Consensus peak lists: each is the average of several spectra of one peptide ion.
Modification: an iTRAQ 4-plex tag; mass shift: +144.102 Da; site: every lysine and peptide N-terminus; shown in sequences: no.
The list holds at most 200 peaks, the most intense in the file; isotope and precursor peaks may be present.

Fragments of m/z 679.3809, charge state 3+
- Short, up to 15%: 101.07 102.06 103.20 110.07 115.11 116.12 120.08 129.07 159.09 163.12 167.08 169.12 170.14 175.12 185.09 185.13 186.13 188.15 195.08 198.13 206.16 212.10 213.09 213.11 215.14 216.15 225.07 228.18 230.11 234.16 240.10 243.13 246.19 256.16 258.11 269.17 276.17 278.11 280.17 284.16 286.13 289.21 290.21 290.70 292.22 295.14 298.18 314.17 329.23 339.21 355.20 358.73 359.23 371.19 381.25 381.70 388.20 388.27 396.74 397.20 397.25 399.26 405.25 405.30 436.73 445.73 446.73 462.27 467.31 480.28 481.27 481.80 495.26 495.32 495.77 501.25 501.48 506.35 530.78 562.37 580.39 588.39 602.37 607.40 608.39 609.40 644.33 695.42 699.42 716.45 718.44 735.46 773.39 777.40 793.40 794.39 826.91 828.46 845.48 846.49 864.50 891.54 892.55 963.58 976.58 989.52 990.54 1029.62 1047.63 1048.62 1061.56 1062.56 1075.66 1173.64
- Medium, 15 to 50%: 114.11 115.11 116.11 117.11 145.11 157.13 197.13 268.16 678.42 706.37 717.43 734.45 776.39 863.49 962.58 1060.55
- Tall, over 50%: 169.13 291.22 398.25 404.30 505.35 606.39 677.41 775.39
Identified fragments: 291.22 y1; 404.30 y2; 505.35 y3; 606.39 y4; 734.45 y5; 863.49 y6; 976.58 y7; 216.15 b1; 329.23 b2; 706.37 b5; 793.40 b6; 989.52 b8; 1060.55 b9; 1173.64 b10; 588.39 y4-H2O; 716.45 y5-H2O; 717.43 y5-NH3; 358.73 y5-H2O(2+); 845.48 y6-H2O; 480.28 y7-NH3(2+); 398.25 b3-H3PO4; 608.39 b5-H3PO4; 695.42 b6-H3PO4; 775.39 b6-H2O; 891.54 b8-H3PO4; 962.58 b9-H3PO4; 1075.66 b10-H3PO4; 188.15 a1; 157.13 internal AI-CO; 167.08 internal SP-H2O; 169.13 internal PV-CO; 185.09 internal SP; 185.13 internal AI; 197.13 internal PV; 212.10 internal QT-H2O; 215.14 internal TL; 230.11 internal QT; 240.10 internal EQ-H2O; 243.13 internal IE; 258.11 internal EQ; 268.16 internal PVA; 280.17 internal PLS-H2O; 284.16 internal SPV; 298.18 internal PLS; 314.17 internal AIE; 355.20 internal SPVA; 371.19 internal IEQ; 381.25 internal PVAI; 101.07 Imm-Q; 102.06 Imm-E; 145.11 cleaved tag; 114.11 reporter; 115.11 reporter; 115.11 reporter; 116.11 reporter; 116.12 reporter; 117.11 reporter; 170.14 internal PV-CO isotope; 186.13 internal AI isotope; 198.13 internal PV isotope; 213.11 internal QT-H2O isotope; 269.17 internal PVA isotope; 292.22 y1 isotope; 359.23 y5-H2O(2+) isotope; 399.26 b3-H3PO4 isotope; 405.30 y2 isotope; 506.35 y3 isotope; 607.40 y4 isotope; 609.40 b5-H3PO4 isotope; 718.44 y5-NH3 isotope; 735.46 y5 isotope; 776.39 b6-H2O isotope; 777.40 b6-H2O 2nd isotope; 794.39 b6 isotope; 846.49 y6-H2O isotope; 864.50 y6 isotope; 892.55 b8-H3PO4 isotope; 963.58 b9-H3PO4 isotope; 990.54 b8 isotope; 1061.56 b9 isotope; 1062.56 b9 2nd isotope
Candidate: ALS[Phospho]PLSPVAIEQTTLK
Conf.: 99%
Cleavages seen: 12 of 15
Protein: Zinc finger protein 521 (Znf521, Q6KAS7)
Position in protein: 603-618
Species: Mus musculus

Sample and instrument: Sample origin: Mus musculus. Spectra were acquired by HCD fragmentation.